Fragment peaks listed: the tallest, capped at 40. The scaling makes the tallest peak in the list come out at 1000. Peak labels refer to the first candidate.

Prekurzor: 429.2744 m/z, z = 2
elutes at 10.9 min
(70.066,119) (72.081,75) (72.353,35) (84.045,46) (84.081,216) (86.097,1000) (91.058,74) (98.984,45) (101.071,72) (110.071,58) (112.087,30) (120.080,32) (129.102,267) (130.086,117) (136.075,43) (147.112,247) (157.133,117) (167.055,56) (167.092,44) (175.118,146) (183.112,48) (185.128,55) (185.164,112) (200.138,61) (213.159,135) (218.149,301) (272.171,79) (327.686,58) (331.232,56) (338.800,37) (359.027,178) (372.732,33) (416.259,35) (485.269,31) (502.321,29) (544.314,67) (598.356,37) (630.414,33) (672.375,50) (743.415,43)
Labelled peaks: 84.045: immonium E-H2O, 84.081: immonium K-NH3, 86.097: immonium L/I, 129.102: y1-H2O, 130.086: y1-NH3, 147.112: y1, 200.138: a2, 372.732: y6²⁺, 485.269: b4, 502.321: y4, 598.356: b5, 630.414: y5
Candidate sequences:
1. LNKELIK [0.99]
Chemical formula: C39H72N10O11
Theoretical neutral mass: 856.5382 Da
Explained intensity: 49%
Bonds covered: 6 of 6
Organism: Nitrospira moscoviensis
Residues the ladder does not order: none
Apparently also in the isolation window: LAQQQLR [z=2] - 175.118: y1, 185.128: b2, 416.259: y3, 544.314: y4, 672.375: y5, 743.415: y6

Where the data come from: Biological source: Nitrospira moscoviensis. Experimental condition: run type: fraction series; strain: M-1; genome: NZ_CP011801.1; material: cells; medium: NOB mineral salts medium with nitrite; setting: membrane bioreactor, steady state; extract: soluble protein fraction, high pH reversed-phase fractionated; fraction: high pH fraction 3. Proteolytic enzyme: trypsin. Acquisition was done on Q Exactive.